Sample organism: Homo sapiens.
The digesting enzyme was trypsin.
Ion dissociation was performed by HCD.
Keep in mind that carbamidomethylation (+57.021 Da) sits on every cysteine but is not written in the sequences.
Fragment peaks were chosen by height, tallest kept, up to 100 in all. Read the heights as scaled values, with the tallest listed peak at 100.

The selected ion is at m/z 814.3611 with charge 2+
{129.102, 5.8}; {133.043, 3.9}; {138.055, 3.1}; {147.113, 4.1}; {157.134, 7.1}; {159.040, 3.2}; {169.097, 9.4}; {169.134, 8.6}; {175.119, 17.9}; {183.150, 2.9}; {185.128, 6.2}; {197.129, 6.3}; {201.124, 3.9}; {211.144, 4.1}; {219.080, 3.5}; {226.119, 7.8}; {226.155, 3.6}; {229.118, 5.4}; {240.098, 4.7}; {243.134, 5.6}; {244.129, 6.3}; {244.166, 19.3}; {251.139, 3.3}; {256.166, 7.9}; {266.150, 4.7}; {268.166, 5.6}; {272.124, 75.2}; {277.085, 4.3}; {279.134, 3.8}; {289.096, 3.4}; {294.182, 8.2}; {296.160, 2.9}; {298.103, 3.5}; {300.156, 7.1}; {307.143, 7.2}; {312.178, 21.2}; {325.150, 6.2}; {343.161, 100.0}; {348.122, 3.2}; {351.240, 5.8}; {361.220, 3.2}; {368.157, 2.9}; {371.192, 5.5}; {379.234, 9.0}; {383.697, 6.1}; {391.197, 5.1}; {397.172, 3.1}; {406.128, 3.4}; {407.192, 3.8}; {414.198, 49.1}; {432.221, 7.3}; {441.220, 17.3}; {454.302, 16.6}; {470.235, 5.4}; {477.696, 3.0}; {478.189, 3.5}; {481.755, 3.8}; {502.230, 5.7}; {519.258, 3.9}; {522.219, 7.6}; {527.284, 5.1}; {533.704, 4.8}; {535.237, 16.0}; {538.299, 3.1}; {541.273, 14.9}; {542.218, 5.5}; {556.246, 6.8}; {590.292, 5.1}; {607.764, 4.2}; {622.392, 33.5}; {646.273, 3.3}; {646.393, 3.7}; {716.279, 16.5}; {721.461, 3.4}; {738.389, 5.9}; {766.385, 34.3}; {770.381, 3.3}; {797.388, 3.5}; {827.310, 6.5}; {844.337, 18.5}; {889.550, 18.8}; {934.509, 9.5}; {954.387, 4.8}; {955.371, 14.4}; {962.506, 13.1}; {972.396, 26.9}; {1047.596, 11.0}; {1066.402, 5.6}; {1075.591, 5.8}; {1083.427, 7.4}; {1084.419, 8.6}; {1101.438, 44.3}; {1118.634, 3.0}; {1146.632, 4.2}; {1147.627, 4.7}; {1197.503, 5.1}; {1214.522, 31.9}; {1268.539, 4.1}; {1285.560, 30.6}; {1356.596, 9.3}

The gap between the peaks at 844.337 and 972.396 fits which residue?
Gap: 128.059 | Match: glutamine (Q) | Residue mass: 128.059

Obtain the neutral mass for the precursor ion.
The m/z less the proton mass (1.00728), all multiplied by 2, is 1626.708 Da.

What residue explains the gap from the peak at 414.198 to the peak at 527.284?
The residue matching the gap of 113.086 is leucine or isoleucine (L/I), residue mass 113.084.

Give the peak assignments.
y(1) 175.119; y(2) 312.178; y(3) 441.220; y(4) 556.246; y(5) 716.279; y(6) 844.337; y(7) 972.396; y(8) 1101.438; y(9) 1214.522; y(9)^2 607.764; y(10) 1285.560; y(11) 1356.596; b(1) 159.040; b(2) 272.124; b(3) 343.161; b(4) 414.198; b(5) 527.284; y(6)-NH3 827.310; y(7)-H2O 954.387; y(7)-NH3 955.371; y(7)-H2O^2 477.696; y(7)-NH3^2 478.189; y(8)-H2O 1083.427; y(8)-NH3 1084.419; y(8)-H2O^2 542.218; y(9)-NH3 1197.503; y(10)-NH3 1268.539; b(3)-H2O 325.150; a(2) 244.129; int. LA-CO 157.134; int. LA 185.128; int. LE 243.134; int. LAA 256.166; int. QC 289.096; int. LEQ 371.192; Imm-C(cam) 133.043

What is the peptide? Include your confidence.
#1 [+43.0058]-DLAALEQQCDEHR, confident

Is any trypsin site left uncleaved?
No.